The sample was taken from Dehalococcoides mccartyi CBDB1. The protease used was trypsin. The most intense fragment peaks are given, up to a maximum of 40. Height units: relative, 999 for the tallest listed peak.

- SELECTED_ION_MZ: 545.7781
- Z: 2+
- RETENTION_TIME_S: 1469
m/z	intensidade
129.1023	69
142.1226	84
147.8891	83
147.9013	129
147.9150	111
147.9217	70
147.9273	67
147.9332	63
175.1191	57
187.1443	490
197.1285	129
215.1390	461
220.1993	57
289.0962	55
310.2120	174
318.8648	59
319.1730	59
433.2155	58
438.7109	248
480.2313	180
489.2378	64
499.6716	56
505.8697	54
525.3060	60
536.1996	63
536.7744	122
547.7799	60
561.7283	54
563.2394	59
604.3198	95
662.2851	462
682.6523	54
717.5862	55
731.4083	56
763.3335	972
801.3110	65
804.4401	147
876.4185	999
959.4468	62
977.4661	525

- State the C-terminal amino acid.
  That is arginine (R).

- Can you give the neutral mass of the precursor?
  1089.542 Da = 2 × (m/z − 1.00728).

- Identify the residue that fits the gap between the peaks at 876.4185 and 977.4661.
  The interval measures 101.0476 and matches threonine (T), residue mass 101.0477.

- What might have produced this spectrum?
  ITLTDNNSGR (99%)

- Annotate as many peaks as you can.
  175.1191 -> y1, 187.1443 -> a2, 197.1285 -> b2-H2O, 215.1390 -> b2, 310.2120 -> b3-H2O, 319.1730 -> y3, 433.2155 -> y4, 438.7109 -> y8(2+), 480.2313 -> y9-H2O(2+), 489.2378 -> y9(2+), 536.7744 -> p-H2O(2+), 662.2851 -> y6, 763.3335 -> y7, 876.4185 -> y8, 959.4468 -> y9-H2O, 977.4661 -> y9